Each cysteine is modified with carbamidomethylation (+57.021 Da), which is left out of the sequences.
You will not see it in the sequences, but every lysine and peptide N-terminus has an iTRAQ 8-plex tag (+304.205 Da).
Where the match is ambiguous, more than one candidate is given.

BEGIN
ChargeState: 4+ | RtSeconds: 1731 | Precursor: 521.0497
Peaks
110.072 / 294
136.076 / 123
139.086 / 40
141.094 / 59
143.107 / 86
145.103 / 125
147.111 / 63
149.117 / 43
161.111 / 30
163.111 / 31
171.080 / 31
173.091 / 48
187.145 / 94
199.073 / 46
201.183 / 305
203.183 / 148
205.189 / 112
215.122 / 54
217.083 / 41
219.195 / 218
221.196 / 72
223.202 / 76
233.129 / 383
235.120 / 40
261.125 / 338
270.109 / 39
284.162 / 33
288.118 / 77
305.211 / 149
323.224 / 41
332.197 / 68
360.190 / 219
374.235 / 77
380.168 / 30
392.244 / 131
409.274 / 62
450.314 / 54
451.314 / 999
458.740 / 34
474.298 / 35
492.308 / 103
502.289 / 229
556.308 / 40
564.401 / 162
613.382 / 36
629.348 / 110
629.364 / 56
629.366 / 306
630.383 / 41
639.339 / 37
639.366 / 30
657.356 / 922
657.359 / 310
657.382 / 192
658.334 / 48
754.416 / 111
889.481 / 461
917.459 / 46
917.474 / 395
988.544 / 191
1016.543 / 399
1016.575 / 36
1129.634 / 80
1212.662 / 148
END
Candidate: SQHPYVLTADTLK
Confidence: 0.99
PTMs: only the fixed ones; Chemical formula: C80[13C]14H153N23[15N]2O27; Precursor error: -3.9 ppm; Intensity explained: 61%; Cleavages seen: 8 of 12; Source protein: Collagen type VI alpha 3 chain (COL6A3, A0ABI7X184); Residues: 1713-1725; Organism: Felis catus
Ions assigned:
110.072,immonium H
136.076,immonium Y
173.091,int. TA
233.129,int. PY-CO
235.120,int. HP
261.125,int. PY
270.109,int. TAD-H2O
288.118,int. TAD
305.211,cleaved tag
360.190,int. PYV
392.244,b1
451.314,y1
492.308,a2
502.289,b2-H2O
556.308,b7-H2O^2
564.401,y2
629.366,a3
657.359,b3
754.416,b4
889.481,a5
917.474,b5
988.544,a6
1016.543,b6
1129.634,b7
1212.662,b8-H2O

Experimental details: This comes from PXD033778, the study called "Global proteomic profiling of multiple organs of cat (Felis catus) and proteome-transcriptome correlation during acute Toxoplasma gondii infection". Organism: Felis catus. Conditions of this sample: time: 7 days post-infection. The sample was digested using trypsin. Spectra from TripleTOF 5600.